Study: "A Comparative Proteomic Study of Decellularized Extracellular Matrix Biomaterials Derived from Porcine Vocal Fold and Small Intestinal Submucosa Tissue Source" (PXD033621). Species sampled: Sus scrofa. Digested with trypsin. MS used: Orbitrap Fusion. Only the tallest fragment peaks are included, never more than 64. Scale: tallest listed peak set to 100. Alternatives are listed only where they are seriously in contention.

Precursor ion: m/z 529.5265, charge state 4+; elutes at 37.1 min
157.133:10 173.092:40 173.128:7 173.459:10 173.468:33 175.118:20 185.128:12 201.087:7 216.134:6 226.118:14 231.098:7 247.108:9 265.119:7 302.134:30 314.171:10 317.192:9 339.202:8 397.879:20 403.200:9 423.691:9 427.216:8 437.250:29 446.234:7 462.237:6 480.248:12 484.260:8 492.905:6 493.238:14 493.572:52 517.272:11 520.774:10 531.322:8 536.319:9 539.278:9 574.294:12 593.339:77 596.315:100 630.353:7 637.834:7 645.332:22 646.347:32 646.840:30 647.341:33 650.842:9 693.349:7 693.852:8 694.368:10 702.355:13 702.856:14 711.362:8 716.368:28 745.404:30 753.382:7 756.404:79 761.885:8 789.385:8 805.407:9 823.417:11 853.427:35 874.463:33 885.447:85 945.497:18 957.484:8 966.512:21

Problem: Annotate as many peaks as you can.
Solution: y1 175.118, y3 317.192, y4 446.234, y5 574.294, y6 645.332, y7 716.368, y8 853.427, y8++ 427.216, y9 966.512, y11++ 596.315, y11+++ 397.879, y12++ 646.840, y13++ 711.362, y14++ 761.885, b2 216.134, b4 480.248, b6 694.368, b7 823.417, y10-NH3++ 539.278, y12-H2O++ 637.834, y13-H2O++ 702.355, y13-NH3++ 702.856, b4-H2O 462.237, b7-H2O 805.407, internal-EA 201.087, internal-PQ 226.118, internal-TE 231.098, internal-YT-H2O 247.108, internal-YT 265.119, internal-PQL 339.202, y12++ isotope 647.341

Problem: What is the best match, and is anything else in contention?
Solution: {"SKYTLTETPQLHAAQEAAR": "99%"}
Probably co-isolated: TAEYGVYVR, charge 2, m/z 529.27; its peaks: b2 173.092, b3 302.134, y3 437.250, y4 536.319, y5 593.339, y6 756.404, y7 885.447